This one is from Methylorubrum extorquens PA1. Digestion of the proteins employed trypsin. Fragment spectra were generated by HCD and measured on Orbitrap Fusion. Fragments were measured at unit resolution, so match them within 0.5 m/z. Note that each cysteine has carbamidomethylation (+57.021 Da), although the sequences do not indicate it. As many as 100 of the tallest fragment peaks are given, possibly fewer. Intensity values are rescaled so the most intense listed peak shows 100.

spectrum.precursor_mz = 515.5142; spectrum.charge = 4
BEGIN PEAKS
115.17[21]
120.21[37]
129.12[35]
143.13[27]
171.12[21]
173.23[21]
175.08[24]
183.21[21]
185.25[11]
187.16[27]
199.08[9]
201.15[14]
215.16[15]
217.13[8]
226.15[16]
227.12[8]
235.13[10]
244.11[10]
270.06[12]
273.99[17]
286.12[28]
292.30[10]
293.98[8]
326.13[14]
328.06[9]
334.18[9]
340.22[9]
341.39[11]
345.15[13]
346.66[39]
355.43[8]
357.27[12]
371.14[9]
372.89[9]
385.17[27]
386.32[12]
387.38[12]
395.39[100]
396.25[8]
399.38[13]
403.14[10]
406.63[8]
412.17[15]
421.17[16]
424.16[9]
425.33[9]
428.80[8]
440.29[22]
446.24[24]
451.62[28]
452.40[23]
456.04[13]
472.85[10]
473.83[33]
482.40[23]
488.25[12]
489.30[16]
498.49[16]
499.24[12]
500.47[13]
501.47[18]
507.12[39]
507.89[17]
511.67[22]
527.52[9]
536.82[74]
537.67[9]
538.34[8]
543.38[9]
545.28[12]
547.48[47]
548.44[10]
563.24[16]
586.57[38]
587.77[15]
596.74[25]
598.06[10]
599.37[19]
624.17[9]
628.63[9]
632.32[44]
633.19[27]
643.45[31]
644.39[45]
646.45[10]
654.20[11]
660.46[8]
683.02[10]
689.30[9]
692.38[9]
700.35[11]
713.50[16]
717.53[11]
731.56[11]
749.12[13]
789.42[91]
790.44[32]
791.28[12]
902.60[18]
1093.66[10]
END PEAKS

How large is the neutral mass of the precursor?
2058.028 Da [(m/z − 1.00728) × 4].

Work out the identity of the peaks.
y1 = 175.08, y3 = 440.29, y5 = 692.38, y5++ = 346.66, y6 = 789.42, y6++ = 395.39, y7 = 902.60, y9++ = 536.82, y10++ = 586.57, y12++ = 700.35, y13++ = 749.12, b2 = 143.13, b6 = 563.24, b7 = 660.46, b6-H2O = 545.28, a2 = 115.17, F immonium = 120.21, y6 iso1 = 790.44

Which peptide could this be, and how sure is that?
AAFGSEPIDVAVLPHDQHR
Confidence: near certain
Competing matches: none found

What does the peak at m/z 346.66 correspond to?
mz=346.66; ion=y5++; description=the last 5 residues (HDQHR), charge 2+

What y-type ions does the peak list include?
y1, y3, y5, y6, y7, y9, y10, y12 and y13.

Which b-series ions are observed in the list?
b2, b6 and b7.

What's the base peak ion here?
The m/z 395.39 peak is y6++, meaning the last 6 residues (PHDQHR), charge 2+.